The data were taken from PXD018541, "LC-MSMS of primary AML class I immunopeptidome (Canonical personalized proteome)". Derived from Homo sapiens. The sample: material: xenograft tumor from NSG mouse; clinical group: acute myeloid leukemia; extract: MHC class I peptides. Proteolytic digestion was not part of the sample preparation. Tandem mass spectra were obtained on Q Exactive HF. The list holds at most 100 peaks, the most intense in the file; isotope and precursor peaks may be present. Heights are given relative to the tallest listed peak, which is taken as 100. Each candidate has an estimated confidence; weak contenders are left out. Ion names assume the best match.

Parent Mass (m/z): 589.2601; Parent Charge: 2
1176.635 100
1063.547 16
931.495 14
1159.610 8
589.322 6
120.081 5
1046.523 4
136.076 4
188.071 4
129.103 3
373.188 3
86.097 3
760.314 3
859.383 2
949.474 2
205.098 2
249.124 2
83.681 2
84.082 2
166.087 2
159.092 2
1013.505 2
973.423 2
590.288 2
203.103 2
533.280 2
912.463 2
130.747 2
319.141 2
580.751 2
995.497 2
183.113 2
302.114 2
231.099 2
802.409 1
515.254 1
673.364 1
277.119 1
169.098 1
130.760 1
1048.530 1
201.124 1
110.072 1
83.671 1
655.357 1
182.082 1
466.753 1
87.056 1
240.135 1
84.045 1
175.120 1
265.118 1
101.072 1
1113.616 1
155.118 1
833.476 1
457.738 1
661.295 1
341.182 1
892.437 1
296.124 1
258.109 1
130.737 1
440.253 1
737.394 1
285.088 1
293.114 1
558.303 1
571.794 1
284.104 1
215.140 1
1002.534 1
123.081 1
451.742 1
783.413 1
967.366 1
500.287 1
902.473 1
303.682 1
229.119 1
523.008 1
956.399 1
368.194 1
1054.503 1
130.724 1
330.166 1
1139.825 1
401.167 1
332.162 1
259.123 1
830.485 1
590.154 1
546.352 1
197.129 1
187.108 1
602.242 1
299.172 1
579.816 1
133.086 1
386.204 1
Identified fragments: 760.314 b7, 859.383 b8, 205.098 y1, 84.082 K-NH3 immonium, 159.092 W immonium, 973.423 b9, 319.141 y2, 580.751 prec-NH3++, 302.114 y2-NH3, 87.056 N immonium, 240.135 b2-H2O, 84.045 E-H2O immonium, 956.399 b9-NH3
Peptide: KENDSGEVNW [high]
Molecular formula: C49H72N14O20
Monoisotopic mass: 1176.5047 Da
Precursor error: +0.8 ppm
Intensity explained: 8%
Organism: Homo sapiens